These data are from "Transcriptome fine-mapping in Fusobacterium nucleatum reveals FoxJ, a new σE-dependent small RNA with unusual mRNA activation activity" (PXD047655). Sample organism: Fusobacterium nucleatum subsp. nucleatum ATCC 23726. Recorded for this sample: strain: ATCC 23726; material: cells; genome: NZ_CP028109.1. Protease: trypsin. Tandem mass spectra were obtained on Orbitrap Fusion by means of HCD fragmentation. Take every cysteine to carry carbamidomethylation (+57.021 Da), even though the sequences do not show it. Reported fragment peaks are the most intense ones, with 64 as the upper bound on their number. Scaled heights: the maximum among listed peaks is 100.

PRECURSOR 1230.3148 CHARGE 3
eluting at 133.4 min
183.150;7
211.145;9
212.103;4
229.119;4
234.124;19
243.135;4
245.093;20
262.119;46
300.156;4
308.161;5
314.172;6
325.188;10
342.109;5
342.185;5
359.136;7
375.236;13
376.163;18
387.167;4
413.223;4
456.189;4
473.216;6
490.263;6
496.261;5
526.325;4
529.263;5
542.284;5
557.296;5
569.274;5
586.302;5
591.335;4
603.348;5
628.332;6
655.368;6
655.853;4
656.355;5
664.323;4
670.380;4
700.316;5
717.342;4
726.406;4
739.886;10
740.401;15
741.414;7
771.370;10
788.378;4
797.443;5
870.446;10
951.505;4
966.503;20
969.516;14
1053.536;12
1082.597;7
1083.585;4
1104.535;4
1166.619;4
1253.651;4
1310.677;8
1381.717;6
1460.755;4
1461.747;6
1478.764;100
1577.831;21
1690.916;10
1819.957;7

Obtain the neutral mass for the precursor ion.
3687.923 Da = 3 × (m/z − 1.00728).

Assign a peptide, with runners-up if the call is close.
NFNPLMATAADVVIVEALEIVPAGSLSPEHLDISR [98%]

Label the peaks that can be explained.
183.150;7 [internal PL-CO]
211.145;9 [internal PL]
212.103;4 [internal NP]
229.119;4 [internal VE]
234.124;19 [a2+]
243.135;4 [internal LE]
245.093;20 [b2-NH3+]
262.119;46 [b2+]
300.156;4 [internal VEA]
308.161;5 [unknown]
314.172;6 [internal DVV]
325.188;10 [internal NPL]
342.109;5 [unknown]
342.185;5 [internal PLM]
359.136;7 [b3-NH3+]
375.236;13 [y3+]
376.163;18 [b3+]
387.167;4 [unknown]
413.223;4 [internal PLMA]
456.189;4 [b4-NH3+]
473.216;6 [b4+]
490.263;6 [y4+]
496.261;5 [unknown]
526.325;4 [unknown]
529.263;5 [unknown]
542.284;5 [unknown]
557.296;5 [unknown]
569.274;5 [b5-NH3+]
586.302;5 [b5+]
591.335;4 [unknown]
603.348;5 [y5+]
628.332;6 [unknown]
655.368;6 [unknown]
655.853;4 [unknown]
656.355;5 [unknown]
664.323;4 [unknown]
670.380;4 [unknown]
700.316;5 [b6-NH3+]
717.342;4 [b6+]
726.406;4 [unknown]
739.886;10 [y14++]
740.401;15 [y6+]
741.414;7 [unknown]
771.370;10 [unknown]
788.378;4 [b7+]
797.443;5 [unknown]
870.446;10 [unknown]
951.505;4 [unknown]
966.503;20 [y8+]
969.516;14 [unknown]
1053.536;12 [y9+]
1082.597;7 [unknown]
1083.585;4 [unknown]
1104.535;4 [unknown]
1166.619;4 [y10+]
1253.651;4 [y11+]
1310.677;8 [y12+]
1381.717;6 [y13+]
1460.755;4 [y14-H2O+]
1461.747;6 [y14-NH3+]
1478.764;100 [y14+]
1577.831;21 [y15+]
1690.916;10 [y16+]
1819.957;7 [y17+]